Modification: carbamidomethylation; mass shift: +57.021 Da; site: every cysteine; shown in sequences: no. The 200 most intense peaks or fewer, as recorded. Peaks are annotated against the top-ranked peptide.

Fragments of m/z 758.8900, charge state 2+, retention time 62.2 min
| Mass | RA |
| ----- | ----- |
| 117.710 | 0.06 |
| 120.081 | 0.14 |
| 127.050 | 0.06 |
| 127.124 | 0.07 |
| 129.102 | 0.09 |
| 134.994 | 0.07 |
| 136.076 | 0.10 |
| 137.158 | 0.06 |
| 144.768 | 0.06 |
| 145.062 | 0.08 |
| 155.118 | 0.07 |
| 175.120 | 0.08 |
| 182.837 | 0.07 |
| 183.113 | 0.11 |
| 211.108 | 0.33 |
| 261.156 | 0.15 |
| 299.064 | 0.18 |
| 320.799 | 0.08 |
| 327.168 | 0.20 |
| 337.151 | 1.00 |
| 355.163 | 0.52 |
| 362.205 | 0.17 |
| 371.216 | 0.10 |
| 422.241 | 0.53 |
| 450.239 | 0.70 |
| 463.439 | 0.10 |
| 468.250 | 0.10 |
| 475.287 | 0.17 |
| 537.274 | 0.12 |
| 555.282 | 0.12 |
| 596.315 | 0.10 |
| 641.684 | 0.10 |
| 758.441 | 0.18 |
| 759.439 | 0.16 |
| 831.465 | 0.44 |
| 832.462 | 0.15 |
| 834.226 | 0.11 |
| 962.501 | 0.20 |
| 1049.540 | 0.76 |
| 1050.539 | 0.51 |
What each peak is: 127.050 internal GS-H2O; 129.102 y1-H2O; 145.062 internal GS; 183.113 a2; 211.108 b2; 261.156 y2; 327.168 a4; 337.151 b4-H2O; 355.163 b4; 362.205 y3; 450.239 b5-H2O; 468.250 b5; 475.287 y4; 537.274 b6-H2O; 555.282 b6; 831.465 y7; 832.462 y7 13C; 962.501 y8; 1049.540 y9; 1050.539 y9 13C
Sequence: [Gln->pyro-Glu]-QVGSISMDLQLTNK 0.99
Theoretical neutral mass: 1515.7603 Da
Source protein: AP-1 complex subunit beta-1 (AP1B1, Q10567)
Protein positions: 741-754
Precursor neutral mass: 1515.765 Da

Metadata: The analysed material came from Homo sapiens. Enzyme used for proteolysis: trypsin. Peptide fragmentation: HCD.